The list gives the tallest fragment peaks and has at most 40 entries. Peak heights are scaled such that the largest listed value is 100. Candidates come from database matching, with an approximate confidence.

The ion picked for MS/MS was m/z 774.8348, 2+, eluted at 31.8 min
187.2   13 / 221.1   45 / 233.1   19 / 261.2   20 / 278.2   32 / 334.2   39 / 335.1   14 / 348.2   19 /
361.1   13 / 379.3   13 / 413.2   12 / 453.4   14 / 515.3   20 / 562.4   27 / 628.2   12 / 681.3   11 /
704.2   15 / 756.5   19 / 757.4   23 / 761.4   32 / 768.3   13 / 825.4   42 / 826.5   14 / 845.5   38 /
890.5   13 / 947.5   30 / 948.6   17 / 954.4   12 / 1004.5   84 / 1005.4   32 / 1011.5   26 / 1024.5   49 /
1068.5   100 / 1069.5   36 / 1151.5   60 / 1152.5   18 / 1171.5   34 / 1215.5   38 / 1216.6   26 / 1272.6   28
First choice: YGLFGGEGSTEEM[Oxidation]R, 0.99
Calculated monoisotopic mass: 1547.6562 Da | Share of listed intensity explained: 38% | Bonds covered: 8 of 13 | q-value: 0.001 | Measured neutral mass: 1547.655 Da | Order not fixed by the main ion series: Y1-G2, T10-R14
Fragment assignments: {"221.1": "b2", "334.2": "b3", "413.2": "y7(2+)", "453.4": "a4", "681.3": "y5", "768.3": "y6", "825.4": "y7", "826.5": "y7 13C", "954.4": "y8", "1011.5": "y9", "1068.5": "y10", "1069.5": "y10 13C", "1215.5": "y11", "1216.6": "y11 13C"}

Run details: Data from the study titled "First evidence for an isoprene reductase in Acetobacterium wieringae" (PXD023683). Experimental condition: organism: enrichment culture (Acetobacterium wieringae and Comamonas sp.); material: cells; medium: H2/bicarbonate minimal medium; treatment: no isoprene; time: 10 days. Proteolysis: trypsin. Peptides were fragmented with HCD and the spectra were recorded on Orbitrap Fusion Lumos. Fragment m/z values are accurate only to about 0.5.